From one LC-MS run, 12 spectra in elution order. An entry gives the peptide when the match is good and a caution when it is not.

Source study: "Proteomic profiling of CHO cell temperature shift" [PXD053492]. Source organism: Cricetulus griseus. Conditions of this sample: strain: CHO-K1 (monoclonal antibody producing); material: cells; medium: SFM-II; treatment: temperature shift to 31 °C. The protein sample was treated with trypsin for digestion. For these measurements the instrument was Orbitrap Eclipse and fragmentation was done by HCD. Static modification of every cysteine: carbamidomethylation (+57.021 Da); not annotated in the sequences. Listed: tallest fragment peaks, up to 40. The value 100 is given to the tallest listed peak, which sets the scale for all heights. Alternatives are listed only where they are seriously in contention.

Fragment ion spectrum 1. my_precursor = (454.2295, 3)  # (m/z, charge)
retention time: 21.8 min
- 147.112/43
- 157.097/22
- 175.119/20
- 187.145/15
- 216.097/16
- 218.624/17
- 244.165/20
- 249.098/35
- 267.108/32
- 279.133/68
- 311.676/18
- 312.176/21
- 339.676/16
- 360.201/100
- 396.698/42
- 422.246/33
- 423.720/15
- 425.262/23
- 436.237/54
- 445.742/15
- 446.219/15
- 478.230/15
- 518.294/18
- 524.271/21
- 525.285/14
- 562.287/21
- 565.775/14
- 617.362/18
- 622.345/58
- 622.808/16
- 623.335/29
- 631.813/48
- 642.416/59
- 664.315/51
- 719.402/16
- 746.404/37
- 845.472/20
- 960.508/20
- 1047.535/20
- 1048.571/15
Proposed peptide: not identified
Some peaks fit a peptide that may have been co-isolated: VGGTSDVEVNEKK, 3+, precursor 454.57. Ions: y1 147.112, b2 157.097, y4 518.294, y5 617.362, y6 746.404, y7 845.472, y9 1047.535

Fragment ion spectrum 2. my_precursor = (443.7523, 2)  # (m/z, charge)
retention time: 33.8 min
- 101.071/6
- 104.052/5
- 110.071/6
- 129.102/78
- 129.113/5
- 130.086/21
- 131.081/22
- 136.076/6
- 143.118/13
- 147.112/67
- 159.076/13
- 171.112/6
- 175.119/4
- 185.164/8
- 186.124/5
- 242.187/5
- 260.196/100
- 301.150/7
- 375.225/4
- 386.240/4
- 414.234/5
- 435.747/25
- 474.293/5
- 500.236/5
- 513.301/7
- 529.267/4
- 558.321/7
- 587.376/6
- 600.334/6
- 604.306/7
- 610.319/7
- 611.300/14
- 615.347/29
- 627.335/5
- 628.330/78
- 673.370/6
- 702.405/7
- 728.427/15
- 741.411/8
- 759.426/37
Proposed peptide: unidentified
Some peaks fit a peptide that may have been co-isolated: KGDIVDIK, 2+, precursor 444.26. Ions: y1 147.112, b2 186.124, y2 260.196, b3 301.150, y3 375.225, b4 414.234, y4 474.293, b5 513.301, y5 587.376, b6 628.330, y6 702.405, b7 741.411, y7 759.426

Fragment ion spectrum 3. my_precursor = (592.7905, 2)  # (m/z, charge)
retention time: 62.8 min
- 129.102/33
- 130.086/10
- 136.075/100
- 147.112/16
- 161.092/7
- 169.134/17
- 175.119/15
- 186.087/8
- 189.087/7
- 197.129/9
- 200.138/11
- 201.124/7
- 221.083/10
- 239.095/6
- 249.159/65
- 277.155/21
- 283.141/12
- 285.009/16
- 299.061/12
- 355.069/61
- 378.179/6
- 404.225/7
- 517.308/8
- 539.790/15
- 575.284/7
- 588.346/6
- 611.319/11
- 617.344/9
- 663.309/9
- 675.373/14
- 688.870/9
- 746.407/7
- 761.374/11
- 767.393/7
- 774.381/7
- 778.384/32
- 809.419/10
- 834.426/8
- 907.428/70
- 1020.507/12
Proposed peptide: none found

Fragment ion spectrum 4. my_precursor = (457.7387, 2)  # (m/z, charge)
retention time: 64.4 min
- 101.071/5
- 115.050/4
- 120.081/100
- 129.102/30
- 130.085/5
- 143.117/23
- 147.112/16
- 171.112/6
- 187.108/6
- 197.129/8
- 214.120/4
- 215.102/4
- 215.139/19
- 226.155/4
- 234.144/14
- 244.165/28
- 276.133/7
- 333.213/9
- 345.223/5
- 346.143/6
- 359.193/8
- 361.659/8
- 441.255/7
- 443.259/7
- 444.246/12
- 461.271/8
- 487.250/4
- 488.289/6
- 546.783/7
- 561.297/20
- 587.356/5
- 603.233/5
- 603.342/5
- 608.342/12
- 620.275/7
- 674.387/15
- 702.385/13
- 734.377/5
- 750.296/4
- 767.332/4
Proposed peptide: none found

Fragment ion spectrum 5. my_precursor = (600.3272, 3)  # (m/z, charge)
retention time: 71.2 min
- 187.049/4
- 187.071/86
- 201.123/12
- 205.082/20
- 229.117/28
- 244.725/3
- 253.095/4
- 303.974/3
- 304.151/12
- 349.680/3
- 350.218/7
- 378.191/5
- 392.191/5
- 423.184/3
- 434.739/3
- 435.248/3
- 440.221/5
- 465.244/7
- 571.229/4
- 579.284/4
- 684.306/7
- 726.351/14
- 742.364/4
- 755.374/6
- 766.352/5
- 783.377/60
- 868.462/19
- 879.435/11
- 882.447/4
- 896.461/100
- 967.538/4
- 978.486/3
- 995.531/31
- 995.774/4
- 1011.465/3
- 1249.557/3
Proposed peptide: no confident match

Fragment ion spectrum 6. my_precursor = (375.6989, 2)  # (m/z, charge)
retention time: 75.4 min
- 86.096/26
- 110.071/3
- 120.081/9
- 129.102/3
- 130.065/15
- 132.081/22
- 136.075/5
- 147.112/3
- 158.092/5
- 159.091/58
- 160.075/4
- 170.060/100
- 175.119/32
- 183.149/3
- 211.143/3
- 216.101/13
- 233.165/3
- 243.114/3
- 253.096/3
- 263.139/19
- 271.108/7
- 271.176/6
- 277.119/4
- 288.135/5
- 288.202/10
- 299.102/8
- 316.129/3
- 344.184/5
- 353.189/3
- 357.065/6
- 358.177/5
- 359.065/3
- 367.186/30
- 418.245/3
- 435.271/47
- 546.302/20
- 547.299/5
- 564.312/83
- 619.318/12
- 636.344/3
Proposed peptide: unknown

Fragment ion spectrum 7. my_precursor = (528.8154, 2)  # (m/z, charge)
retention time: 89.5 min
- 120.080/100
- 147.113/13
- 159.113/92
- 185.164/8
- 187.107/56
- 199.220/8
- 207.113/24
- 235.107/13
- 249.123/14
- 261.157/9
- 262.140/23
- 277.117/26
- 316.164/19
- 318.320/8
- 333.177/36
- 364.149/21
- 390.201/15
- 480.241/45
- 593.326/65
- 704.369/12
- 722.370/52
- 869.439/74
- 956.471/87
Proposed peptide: no reliable match
Some peaks fit a peptide that may have been co-isolated: VSFELFADK, 2+, precursor 528.27. Ions: y1 147.113, b2 187.107, y2 262.140, y3 333.177, y5 593.326, y6 722.370, y7 869.439, y8 956.471

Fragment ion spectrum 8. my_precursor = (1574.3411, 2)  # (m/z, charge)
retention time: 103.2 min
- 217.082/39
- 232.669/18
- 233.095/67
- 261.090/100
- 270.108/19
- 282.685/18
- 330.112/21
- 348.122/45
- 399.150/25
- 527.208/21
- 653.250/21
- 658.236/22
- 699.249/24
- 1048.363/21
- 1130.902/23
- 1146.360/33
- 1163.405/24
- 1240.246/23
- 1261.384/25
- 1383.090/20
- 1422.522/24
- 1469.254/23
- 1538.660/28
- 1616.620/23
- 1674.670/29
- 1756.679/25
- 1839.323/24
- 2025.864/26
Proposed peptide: no reliable match

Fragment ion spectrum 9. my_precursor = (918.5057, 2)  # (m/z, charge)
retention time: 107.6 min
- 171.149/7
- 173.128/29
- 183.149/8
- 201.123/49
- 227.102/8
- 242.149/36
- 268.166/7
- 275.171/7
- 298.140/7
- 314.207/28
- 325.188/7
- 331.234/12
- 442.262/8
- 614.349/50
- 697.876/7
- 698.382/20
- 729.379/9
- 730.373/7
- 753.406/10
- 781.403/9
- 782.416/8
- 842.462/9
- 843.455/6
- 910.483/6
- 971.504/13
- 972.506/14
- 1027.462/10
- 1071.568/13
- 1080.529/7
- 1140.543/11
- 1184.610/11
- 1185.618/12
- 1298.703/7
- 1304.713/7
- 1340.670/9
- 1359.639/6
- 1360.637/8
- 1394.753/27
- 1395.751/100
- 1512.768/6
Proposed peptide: unassigned

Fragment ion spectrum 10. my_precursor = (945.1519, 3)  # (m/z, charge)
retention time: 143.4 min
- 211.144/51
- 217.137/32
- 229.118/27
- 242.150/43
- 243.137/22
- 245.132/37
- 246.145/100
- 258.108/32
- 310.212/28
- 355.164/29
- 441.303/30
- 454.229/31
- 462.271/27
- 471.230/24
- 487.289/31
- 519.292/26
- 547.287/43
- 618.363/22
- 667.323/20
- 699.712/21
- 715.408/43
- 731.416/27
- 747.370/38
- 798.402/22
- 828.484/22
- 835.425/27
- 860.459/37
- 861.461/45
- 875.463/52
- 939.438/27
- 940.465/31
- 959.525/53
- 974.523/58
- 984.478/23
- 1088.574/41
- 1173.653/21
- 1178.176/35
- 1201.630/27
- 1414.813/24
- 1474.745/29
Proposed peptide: unknown

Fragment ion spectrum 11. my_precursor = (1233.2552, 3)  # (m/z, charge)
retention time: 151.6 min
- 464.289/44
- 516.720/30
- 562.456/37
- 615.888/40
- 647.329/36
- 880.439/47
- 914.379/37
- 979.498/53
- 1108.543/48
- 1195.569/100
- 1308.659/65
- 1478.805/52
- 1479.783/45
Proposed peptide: TFQEEFMPVETFSEFLDAAGLLSEVTDAEGFLK (possible)
Interpreted peaks:
ion	m/z
y4	464.289
y6-NH3	647.329
y8	880.439
y9	979.498
y10	1108.543
y11	1195.569
y12	1308.659

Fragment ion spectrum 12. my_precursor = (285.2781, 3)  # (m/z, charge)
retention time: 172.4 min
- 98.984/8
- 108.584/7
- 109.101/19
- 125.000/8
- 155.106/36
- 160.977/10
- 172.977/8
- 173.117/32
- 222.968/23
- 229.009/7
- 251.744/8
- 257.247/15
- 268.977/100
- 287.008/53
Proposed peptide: none found